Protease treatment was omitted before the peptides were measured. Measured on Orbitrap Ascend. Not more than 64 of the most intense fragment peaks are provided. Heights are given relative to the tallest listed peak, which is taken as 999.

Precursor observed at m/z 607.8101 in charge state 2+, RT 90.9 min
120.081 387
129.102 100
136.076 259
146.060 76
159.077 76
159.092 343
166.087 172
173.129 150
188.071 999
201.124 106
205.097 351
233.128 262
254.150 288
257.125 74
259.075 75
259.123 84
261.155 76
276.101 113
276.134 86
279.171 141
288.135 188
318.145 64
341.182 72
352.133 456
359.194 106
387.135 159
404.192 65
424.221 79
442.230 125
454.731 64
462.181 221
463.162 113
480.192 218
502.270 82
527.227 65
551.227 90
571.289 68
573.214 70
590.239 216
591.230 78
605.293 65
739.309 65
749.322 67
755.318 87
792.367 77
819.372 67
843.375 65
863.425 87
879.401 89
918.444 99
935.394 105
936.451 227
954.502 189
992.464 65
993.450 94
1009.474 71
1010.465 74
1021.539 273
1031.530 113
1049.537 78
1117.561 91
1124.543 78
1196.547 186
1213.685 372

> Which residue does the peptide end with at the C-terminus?
Phenylalanine [F].

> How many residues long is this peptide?
Residues: 10.

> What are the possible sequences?
* PYSEKMTVLF | 99%

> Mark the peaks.
120.08 [imm F], 1021.54 [a9], 233.13 [a2], 136.08 [imm Y], 936.45 [b8], 954.50 [y8], 166.09 [y1], 279.17 [y2], 1031.53 [b9-H2O], 918.44 [b8-H2O], 1117.56 [y9], 1049.54 [b9], 819.37 [b7-H2O], 605.29 [b5]

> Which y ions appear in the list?
y1, y2, y8 and y9.

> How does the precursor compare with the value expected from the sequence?
The calculated m/z is 607.8099, so the error is +0.3 ppm.

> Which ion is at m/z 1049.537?
For m/z 1049.537, the assignment is b9: the first 9 residues (PYSEKMTVL), charge 1+.

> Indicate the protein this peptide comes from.
Structural maintenance of chromosomes protein 5 (SMC5, Q8IY18), residues 1061 to 1070.